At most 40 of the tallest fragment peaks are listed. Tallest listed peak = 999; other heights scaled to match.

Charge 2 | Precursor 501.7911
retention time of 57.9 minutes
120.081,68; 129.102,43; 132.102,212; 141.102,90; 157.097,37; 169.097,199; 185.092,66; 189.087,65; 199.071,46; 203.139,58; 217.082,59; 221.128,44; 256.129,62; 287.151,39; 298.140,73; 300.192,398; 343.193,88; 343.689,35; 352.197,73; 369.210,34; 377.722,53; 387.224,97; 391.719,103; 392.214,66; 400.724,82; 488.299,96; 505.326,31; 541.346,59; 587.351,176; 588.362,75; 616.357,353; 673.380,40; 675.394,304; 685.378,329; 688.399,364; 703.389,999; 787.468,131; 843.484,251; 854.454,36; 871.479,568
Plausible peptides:
#1 FRALQSPAL, probability 99%
PTMs: none; Calculated monoisotopic mass: 1001.5658 Da; Mass error: +1.8 ppm; Intensity explained: 80%; Bond coverage: 5 of 8; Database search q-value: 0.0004; Organism: Homo sapiens; Precursor neutral mass: 1001.568 Da; Order taken from the database: F1-L4
Interpreted peaks:
120.081,68 <imm. F>; 129.102,43 <?>; 132.102,212 <y1>; 141.102,90 <internal PA-CO>; 157.097,37 <internal SP-CO>; 169.097,199 <internal PA>; 185.092,66 <internal SP>; 189.087,65 <?>; 199.071,46 <?>; 203.139,58 <y2>; 217.082,59 <?>; 221.128,44 <?>; 256.129,62 <internal SPA>; 287.151,39 <b2-NH3>; 298.140,73 <?>; 300.192,398 <y3>; 343.193,88 <b6-H2O^2>; 343.689,35 <?>; 352.197,73 <b6^2>; 369.210,34 <y4-H2O>; 377.722,53 <?>; 387.224,97 <y4>; 391.719,103 <b7-H2O^2>; 392.214,66 <b7-NH3^2>; 400.724,82 <b7^2>; 488.299,96 <b4>; 505.326,31 <?>; 541.346,59 <?>; 587.351,176 <?>; 588.362,75 <a5>; 616.357,353 <b5>; 673.380,40 <?>; 675.394,304 <a6>; 685.378,329 <b6-H2O>; 688.399,364 <?>; 703.389,999 <b6>; 787.468,131 <?>; 843.484,251 <a8>; 854.454,36 <b8-NH3>; 871.479,568 <b8>

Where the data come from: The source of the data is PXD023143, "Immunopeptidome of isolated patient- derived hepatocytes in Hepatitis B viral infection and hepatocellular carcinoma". The sample was sourced from Homo sapiens. No protease digestion was performed before the peptides were measured. Tandem mass spectra were obtained on Orbitrap Fusion Lumos by means of HCD fragmentation.